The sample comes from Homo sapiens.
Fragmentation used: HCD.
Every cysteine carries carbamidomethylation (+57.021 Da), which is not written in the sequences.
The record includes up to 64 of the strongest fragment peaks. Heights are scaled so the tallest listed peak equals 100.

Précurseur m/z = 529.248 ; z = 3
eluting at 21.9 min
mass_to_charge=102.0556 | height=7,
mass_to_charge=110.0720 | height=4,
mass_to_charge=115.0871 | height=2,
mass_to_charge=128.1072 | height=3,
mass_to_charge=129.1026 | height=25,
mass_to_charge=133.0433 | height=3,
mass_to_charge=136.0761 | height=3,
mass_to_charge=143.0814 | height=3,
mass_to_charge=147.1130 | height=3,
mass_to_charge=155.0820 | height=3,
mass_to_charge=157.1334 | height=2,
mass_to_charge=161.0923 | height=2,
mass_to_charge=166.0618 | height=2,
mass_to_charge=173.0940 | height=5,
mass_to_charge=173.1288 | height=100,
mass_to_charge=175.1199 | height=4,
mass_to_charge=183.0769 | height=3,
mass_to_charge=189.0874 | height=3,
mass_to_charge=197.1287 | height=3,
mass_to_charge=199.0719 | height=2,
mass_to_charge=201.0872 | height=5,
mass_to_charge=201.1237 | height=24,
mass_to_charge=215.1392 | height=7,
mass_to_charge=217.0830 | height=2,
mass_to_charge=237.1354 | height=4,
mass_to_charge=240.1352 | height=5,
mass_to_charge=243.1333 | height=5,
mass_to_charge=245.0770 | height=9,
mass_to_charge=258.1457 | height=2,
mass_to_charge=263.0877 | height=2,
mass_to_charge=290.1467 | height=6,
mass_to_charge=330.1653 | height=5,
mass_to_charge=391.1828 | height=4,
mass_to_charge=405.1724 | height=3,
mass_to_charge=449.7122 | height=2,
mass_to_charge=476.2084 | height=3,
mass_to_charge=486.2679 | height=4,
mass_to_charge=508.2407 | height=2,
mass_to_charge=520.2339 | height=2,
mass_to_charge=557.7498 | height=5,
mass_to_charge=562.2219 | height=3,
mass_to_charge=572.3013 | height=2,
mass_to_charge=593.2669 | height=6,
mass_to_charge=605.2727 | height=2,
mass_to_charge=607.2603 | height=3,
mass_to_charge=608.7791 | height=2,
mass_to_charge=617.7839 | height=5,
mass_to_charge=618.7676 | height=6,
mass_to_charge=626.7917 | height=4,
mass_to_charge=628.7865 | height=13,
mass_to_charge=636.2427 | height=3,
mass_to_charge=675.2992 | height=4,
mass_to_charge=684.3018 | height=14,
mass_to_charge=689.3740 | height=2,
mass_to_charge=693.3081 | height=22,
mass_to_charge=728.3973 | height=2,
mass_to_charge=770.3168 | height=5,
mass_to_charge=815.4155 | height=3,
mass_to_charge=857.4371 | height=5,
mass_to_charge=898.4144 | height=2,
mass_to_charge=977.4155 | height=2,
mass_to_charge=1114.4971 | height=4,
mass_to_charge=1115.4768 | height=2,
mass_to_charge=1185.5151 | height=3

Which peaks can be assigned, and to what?
263.0877 = y2+, 391.1828 = y3+, 607.2603 = y5+, 770.3168 = y6+, 898.4144 = y7+, 449.7122 = y7++, 1114.4971 = y9+, 557.7498 = y9++, 593.2669 = y10++, 628.7865 = y11++, 693.3081 = y12++, 201.1237 = b2+, 330.1653 = b3+, 245.0770 = y2-H2O+, 684.3018 = y12-H2O++, 173.1288 = a2+, 115.0871 = internal AA-CO, 143.0814 = internal AA, 173.0940 = internal EA-CO, 183.0769 = internal EA-H2O, 189.0874 = internal SE-CO, 199.0719 = internal SE-H2O, 201.0872 = internal EA, 215.1392 = internal LE-CO, 217.0830 = internal SE, 240.1352 = internal EK-H2O, 243.1333 = internal LE, 258.1457 = internal EK, 508.2407 = internal SEKY, 102.0556 = imm(E), 136.0761 = imm(Y)

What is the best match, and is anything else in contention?
SLEAASEKYSEKED (confidence 99%)

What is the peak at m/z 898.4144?
m/z 898.4144, ion y7+, the last 7 residues (KYSEKED), charge 1+.

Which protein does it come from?
Tropomyosin alpha-4 chain (TPM4, P67936), residues 170 to 183.

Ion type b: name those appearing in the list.
b2 and b3.